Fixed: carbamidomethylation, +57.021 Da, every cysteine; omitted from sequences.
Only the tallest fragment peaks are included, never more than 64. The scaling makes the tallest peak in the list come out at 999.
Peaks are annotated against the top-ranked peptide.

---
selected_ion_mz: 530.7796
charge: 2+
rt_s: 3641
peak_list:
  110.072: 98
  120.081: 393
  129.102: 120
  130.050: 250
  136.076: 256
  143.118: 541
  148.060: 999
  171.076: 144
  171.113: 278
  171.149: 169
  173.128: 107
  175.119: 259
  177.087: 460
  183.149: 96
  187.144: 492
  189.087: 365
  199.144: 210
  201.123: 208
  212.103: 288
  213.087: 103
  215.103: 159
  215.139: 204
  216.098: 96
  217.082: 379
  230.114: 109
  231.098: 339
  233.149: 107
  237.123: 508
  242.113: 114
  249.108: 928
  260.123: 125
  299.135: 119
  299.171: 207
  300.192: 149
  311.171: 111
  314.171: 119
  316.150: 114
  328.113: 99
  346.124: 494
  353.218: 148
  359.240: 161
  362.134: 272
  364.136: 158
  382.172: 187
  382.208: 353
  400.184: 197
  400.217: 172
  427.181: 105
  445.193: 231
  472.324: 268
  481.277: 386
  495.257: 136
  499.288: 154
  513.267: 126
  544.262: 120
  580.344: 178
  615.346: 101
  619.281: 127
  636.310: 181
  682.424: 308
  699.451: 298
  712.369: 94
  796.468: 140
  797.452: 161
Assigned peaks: 130.050 is y1-H2O+ | 143.118 is a2+ | 148.060 is y1+ | 171.113 is b2+ | 231.098 is y2-H2O+ | 249.108 is y2+ | 299.171 is b3+ | 300.192 is int(TVV) | 314.171 is int(VVD) | 316.150 is int(VDT) | 346.124 is y3-H2O+ | 364.136 is y3+ | 382.208 is b4-H2O+ | 400.217 is b4+ | 445.193 is y4-H2O+ | 481.277 is b5-H2O+ | 499.288 is b5+ | 544.262 is y5-H2O+ | 580.344 is b6-H2O+
Peptide: GLQTVVVDTE (high)
Modifications: none
Chemical formula: C45H77N11O18
Theoretical neutral mass: 1059.5448 Da
Share of listed intensity explained: 41%
Organism: Phaffia rhodozyma
Order not shown by the fragments: G1-L2

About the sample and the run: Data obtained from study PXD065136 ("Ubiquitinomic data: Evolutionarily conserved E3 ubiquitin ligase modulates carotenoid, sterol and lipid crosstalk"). The analysed material came from Phaffia rhodozyma. Proteolysis was carried out with trypsin. The fragmentation method was HCD, and the measurements were made on Q Exactive HF-X.